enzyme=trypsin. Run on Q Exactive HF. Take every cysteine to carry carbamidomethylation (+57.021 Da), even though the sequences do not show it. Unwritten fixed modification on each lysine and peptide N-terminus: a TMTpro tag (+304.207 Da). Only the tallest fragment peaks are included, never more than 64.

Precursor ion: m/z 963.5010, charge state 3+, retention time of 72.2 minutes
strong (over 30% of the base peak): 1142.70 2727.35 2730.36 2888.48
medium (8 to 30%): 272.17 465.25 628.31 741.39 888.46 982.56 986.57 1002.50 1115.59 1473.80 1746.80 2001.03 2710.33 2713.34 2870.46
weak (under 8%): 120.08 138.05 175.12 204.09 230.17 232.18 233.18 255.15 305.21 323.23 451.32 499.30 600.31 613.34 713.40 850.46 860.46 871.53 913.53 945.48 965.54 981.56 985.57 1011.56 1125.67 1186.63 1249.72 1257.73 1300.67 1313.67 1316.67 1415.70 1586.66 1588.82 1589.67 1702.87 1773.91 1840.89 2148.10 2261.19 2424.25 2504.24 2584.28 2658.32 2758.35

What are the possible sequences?
CYLFGGLANDSEDPKNNIPR (very high)

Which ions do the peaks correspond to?
120.08,immonium F
175.12,y(1)
255.15,y(2)-NH3
272.17,y(2)
305.21,whole tag
465.25,b(1)
499.30,y(4)
600.31,a(2)
613.34,y(5)
628.31,b(2)
713.40,a(3)
741.39,b(3)
860.46,a(4)
871.53,int PKNNI
888.46,b(4)
945.48,b(5)
1002.50,b(6)
1115.59,b(7)
1125.67,y(7)-NH3
1142.70,y(7)
1186.63,b(8)
1257.73,y(8)
1300.67,b(9)
1415.70,b(10)
1473.80,y(10)
1588.82,y(11)
1702.87,y(12)
1746.80,b(13)
1773.91,y(13)
2001.03,y(16)
2148.10,y(17)
2261.19,y(18)
2424.25,y(19)
2504.24,b(17)
2888.48,precursor

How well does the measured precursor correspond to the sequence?
Calculated m/z: 963.5001; error: +1.0 ppm.

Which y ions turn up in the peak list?
y1, y2, y4, y5, y7, y8, y10, y11, y12, y13, y16, y17, y18 and y19.

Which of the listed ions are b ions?
b1, b2, b3, b4, b5, b6, b7, b8, b9, b10, b13 and b17.